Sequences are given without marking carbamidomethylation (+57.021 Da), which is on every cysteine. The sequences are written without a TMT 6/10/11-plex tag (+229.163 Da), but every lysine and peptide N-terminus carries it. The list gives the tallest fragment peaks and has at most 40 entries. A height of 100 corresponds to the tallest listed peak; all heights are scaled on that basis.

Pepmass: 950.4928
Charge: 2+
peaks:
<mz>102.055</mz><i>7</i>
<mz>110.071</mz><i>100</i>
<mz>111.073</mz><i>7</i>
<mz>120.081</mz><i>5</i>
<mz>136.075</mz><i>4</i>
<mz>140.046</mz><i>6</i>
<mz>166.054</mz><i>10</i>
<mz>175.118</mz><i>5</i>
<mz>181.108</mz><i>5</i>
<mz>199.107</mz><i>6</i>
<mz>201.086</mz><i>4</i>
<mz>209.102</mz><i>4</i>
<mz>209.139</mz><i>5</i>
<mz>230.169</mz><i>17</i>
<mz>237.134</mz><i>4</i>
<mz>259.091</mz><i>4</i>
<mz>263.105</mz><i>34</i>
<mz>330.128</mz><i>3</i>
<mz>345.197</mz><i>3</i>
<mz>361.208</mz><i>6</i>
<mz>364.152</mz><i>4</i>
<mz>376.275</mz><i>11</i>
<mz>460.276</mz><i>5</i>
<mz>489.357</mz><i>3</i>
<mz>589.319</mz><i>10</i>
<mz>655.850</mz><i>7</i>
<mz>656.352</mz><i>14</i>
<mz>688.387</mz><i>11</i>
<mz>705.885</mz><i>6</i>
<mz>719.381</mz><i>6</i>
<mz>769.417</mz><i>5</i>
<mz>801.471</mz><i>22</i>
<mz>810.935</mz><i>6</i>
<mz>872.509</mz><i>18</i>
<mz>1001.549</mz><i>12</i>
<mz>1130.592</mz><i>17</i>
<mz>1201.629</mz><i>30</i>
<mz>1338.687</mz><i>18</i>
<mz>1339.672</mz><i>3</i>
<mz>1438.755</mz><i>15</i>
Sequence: MVEVLAEEAHVVTPM(ox) [75%] or MVEVLAEEAHVVTP(ox)M [20%]
Positional isomers that this scan does not fully resolve.
Source protein: Vitellogenin (NEMVEDRAFT_v1g205229, A7S177)
Precursor neutral mass: 1898.971 Da
Annotated peaks, assuming the first:
- 102.055: imm E
- 110.071: imm H
- 166.054: y1
- 181.108: internal AH-28
- 199.107: y2-64
- 201.086: internal AE
- 209.102: internal AH
- 209.139: internal HV-28
- 230.169: tag ion
- 237.134: internal HV
- 259.091: internal EE
- 263.105: y2
- 330.128: internal AEE
- 361.208: b1
- 364.152: y3
- 460.276: b2
- 589.319: b3
- 688.387: b4
- 719.381: b11^2
- 801.471: b5
- 872.509: b6
- 1001.549: b7
- 1130.592: b8
- 1201.629: b9
- 1338.687: b10

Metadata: Biological source: Nematostella vectensis. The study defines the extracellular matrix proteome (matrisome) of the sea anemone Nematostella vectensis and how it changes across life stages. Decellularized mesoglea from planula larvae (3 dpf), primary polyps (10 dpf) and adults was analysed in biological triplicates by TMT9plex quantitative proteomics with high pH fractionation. Recorded for this sample: material: decellularized mesoglea (extracellular matrix). The protein sample was treated with trypsin for digestion. The measurements were made on Q Exactive.